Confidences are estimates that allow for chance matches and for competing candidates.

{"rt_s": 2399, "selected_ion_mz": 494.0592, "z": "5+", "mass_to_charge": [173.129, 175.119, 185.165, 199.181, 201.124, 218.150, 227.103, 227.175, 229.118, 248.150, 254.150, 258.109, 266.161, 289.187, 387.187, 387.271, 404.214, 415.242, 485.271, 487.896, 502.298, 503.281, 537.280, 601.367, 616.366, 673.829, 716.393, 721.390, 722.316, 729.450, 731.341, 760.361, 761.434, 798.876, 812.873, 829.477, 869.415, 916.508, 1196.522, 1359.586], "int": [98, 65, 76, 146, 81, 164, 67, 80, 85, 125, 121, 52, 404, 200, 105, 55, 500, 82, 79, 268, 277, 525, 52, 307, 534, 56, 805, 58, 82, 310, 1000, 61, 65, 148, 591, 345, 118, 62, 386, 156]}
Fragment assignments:
  731.34 b13^2
  812.87 b14^2
  616.37 y6
  503.28 y5
  404.21 y4
  266.16 b2
  729.45 y7
  487.90 b13^3
  289.19 y3
  218.15 y2
  199.18 int. II-28
  248.15 b2-18
  869.42 b15^2
  387.19 y4-17
  201.12 y2-17
  227.18 int. II
  227.10 int. PE
  673.83 b12^2
  537.28 b9^2
  258.11 int. N[Deamidated]AA
Proposed sequence: HKPEFTPHVDTGDYIIIVN[Deamidated]AAK (0.99)
PTMs: deamidation on N19
Formula: C113H172N28O34
Calculated mass: 2465.2591 Da
Precursor error: +0.2 ppm
Protein match: Large ribosomal subunit protein uL13 (rplM, Q0KED9)
Residues: 40-61
Order not shown by the fragments: H1-K2, P3-V9, D10-G12, A21-K22

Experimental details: Organism(s): Cupriavidus necator H16. The sample: strain: H16 (DSM 428); genome: GCA_000009285.2; material: whole cells; setting: chemostat steady state; medium: minimal medium, ammonium limitation (fructose carbon source); dilution rate: 0.20 per hour. Proteolysis was carried out with trypsin. Fragmentation: HCD; instrument: Q Exactive HF.